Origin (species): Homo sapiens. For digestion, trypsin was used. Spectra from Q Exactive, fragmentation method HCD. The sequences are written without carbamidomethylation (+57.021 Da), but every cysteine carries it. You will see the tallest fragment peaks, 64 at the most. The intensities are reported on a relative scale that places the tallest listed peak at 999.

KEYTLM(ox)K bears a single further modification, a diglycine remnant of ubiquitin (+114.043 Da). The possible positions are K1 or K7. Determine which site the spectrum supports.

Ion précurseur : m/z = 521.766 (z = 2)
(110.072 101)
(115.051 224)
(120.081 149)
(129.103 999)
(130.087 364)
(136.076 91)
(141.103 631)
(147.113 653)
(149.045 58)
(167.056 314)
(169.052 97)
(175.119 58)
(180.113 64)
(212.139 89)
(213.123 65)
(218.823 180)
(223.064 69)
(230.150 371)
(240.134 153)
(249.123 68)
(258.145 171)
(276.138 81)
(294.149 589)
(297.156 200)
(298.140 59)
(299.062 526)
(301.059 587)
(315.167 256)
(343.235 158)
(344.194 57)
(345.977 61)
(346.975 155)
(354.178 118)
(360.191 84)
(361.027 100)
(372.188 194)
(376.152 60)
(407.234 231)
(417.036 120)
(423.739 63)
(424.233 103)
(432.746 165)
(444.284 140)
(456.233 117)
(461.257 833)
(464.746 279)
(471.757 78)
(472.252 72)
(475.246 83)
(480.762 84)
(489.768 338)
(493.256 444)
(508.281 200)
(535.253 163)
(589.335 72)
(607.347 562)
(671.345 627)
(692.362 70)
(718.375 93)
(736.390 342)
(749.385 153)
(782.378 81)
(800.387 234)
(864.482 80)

Looking at y1 at 147.113, y2 at 294.149 and y5 at 671.345, the match is with K1, not with K7. The modification sits at K1, so the peptide is K(gg)EYTLM(ox)K.

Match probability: 0.99
Peak annotations:
* 147.113 = y1
* 294.149 = y2
* 407.234 = y3
* 508.281 = y4
* 671.345 = y5
* 800.387 = y6
* 372.188 = b2
* 535.253 = b3
* 749.385 = b5
* 129.103 = y1-H2O
* 130.087 = y1-NH3
* 230.150 = y2-CH4SO
* 276.138 = y2-H2O
* 343.235 = y3-CH4SO
* 444.284 = y4-CH4SO
* 607.347 = y5-CH4SO
* 736.390 = y6-CH4SO
* 782.378 = y6-H2O
* 354.178 = b2-H2O
* 344.194 = a2
* 489.768 = precursor-CH4SO++
* 136.076 = immonium Y